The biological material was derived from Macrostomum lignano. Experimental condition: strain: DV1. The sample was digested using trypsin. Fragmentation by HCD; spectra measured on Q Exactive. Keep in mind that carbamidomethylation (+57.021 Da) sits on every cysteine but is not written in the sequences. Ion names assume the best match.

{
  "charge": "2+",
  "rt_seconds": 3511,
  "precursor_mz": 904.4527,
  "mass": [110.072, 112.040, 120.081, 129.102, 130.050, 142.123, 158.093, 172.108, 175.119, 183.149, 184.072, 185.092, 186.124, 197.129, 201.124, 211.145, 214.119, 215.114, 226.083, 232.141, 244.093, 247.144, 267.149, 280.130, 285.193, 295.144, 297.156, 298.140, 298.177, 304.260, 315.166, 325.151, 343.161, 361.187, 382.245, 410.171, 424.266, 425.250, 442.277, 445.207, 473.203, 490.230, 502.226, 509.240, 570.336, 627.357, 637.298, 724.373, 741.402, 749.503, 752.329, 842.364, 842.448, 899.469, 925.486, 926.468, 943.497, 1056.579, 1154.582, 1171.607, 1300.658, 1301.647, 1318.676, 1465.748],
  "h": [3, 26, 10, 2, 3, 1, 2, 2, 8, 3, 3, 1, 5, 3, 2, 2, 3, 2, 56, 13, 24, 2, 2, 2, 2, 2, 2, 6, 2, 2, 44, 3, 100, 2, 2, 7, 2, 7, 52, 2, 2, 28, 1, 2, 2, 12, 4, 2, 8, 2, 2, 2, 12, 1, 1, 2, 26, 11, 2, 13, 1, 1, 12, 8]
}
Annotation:
175.119	y1
232.141	y2
442.277	y4
570.336	y5
627.357	y6
741.402	y7
842.448	y8
943.497	y9
1056.579	y10
1171.607	y11
1318.676	y12
1465.748	y13
130.050	b1
244.093	b2
343.161	b3
490.230	b4
637.298	b5
752.329	b6
158.093	y1-NH3
215.114	y2-NH3
424.266	y4-H2O
425.250	y4-NH3
724.373	y7-NH3
925.486	y9-H2O
926.468	y9-NH3
1154.582	y11-NH3
1300.658	y12-H2O
1301.647	y12-NH3
226.083	b2-H2O
325.151	b3-H2O
473.203	b4-NH3
315.166	a3
183.149	internal PL-CO
186.124	internal NV-CO
211.145	internal PL
214.119	internal NV
247.144	internal VF
267.149	internal FF-CO
295.144	internal FF
361.187	internal NVF
410.171	internal FFD
509.240	internal VFFD
120.081	imm(F)
Suggested sequence: (ac)-SNVFFDITTNGQPLGR
Est. probability: 99%
Elemental formula: C80H122N22O26
Theoretical neutral mass: 1806.8901 Da
Precursor error: +0.4 ppm
Explained intensity: 88%
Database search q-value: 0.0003